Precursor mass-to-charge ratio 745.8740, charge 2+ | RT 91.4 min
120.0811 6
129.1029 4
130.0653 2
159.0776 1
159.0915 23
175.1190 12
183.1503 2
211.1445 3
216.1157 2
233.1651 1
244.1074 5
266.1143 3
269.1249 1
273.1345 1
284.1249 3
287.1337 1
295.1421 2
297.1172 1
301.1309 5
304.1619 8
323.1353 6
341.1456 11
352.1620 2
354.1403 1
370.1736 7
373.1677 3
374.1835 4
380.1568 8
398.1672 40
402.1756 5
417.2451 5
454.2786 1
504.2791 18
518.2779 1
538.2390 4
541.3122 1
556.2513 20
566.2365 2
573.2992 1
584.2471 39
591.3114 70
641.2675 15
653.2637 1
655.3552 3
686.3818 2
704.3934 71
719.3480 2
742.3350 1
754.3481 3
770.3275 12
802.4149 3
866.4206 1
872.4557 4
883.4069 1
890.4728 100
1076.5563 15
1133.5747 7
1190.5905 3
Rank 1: QATGGWWLSSIER
Est. probability: 99%
Mods: none
Chemical formula: C67H99N19O20
Monoisotopic mass: 1489.7314 Da
Error: +1.4 ppm
Bonds covered: 10 of 12
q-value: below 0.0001
Source protein: Rhamnogalacturonase A/B/Epimerase-like pectate lyase domain-containing protein (SMACR_09511, A0A8S8ZC93)
Precursor neutral mass: 1489.733 Da
Stretches of unproven order: Q1-T3
Assignments: internal TG (159.08) | immonium W (159.09) | y1 (175.12) | internal GW (244.11) | b3-NH3 (284.12) | y2-NH3 (287.13) | internal GGW (301.13) | y2 (304.16) | b4-NH3 (341.15) | internal WW (373.17) | b5-NH3 (398.17) | internal TGGW (402.18) | y3 (417.25) | y4 (504.28) | y5-H2O (573.30) | b6-NH3 (584.25) | y5 (591.31) | y6-H2O (686.38) | y6 (704.39) | b7-NH3 (770.33) | y7-H2O (872.46) | b8-NH3 (883.41) | y7 (890.47) | y8 (1076.56) | y9 (1133.57) | y10 (1190.59)

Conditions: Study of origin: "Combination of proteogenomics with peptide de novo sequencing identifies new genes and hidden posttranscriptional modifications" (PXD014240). Species: Sordaria macrospora. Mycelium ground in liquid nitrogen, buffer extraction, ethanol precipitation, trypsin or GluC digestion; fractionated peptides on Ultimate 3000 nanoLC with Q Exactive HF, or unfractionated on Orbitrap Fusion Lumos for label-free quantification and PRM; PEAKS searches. Recorded for this sample: strain: R19027 (wild type); genotype: wild type; genome: PRJNA391581; material: mycelium; time: 7 days; medium: BMM liquid medium; method: trypsin digestion, pH 8. Digested with trypsin.